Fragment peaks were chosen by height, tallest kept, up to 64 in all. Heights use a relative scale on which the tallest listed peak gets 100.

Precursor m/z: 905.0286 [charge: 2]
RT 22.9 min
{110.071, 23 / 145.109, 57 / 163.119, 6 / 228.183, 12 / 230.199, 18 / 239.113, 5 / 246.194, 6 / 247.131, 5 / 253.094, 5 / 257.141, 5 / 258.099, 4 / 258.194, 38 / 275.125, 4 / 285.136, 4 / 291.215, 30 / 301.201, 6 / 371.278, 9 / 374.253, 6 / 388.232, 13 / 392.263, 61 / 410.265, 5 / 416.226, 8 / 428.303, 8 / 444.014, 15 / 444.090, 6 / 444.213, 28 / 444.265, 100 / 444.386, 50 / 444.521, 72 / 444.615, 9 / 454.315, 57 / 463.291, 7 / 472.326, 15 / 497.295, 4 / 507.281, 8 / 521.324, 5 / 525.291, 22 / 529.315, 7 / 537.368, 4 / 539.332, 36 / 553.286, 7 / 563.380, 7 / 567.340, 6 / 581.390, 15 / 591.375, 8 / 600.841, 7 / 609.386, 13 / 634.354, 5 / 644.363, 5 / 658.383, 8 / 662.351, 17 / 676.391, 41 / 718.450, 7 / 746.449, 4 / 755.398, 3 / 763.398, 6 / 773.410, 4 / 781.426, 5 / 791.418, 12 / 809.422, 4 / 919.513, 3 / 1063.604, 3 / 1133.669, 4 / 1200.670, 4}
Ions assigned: y1 +K[iTRAQ4plex] (291.215), y2 +T (392.263), y3 +F (539.332), y4 +H (676.391), y5 +D (791.418), y7 +HK[iTRAQ4plex] (1200.670), y7^2 (600.841), b1 +[iTRAQ4plex]-L (258.194), b2 +L (371.278), b3 +T (472.326), b4 +H (609.386), b5 +H (746.449), b7 +K[iTRAQ4plex]D (1133.669), b7^2 (567.340), y2-H2O (374.253), y3-H2O (521.324), y4-H2O (658.383), y5-H2O (773.410), b3-H2O (454.315), b4-H2O (591.375), a1 (230.199), a4 (581.390), a5 (718.450), int. TH (239.113), int. HH-CO (247.131), int. DH (253.094), int. HF-CO (257.141), int. HH (275.125), int. HF (285.136), int. K[iTRAQ4plex]D (388.232), int. HK[iTRAQ4plex] (410.265), int. HK[iTRAQ4plex]D (525.291), int. HHK[iTRAQ4plex]D (662.351), imm. H (110.071), cleaved tag (145.109)
Assignment: [iTRAQ4plex]-LLTHHK[iTRAQ4plex]DHFTK[iTRAQ4plex]
Confidence in the match: near certain, 99%
Molecular formula: C75[13C]9H133N22[15N]3O19
Theoretical neutral mass: 1808.0423 Da
Intensity explained: 59%
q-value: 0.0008
Protein match: T-complex protein 1 subunit beta (CCT2, P78371)
Measured neutral mass: 1808.043 Da
Stretches of unproven order: none

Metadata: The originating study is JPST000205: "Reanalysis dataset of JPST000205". The sample material stems from Homo sapiens. Conditions of this sample: strain: HCT116; material: cells; health: colorectal cancer; itraq mix: metastatic clone (116, 117) vs non-metastatic parent clone (114, 115). The digest was prepared with trypsin. Analysis was carried out on LTQ Orbitrap Velos.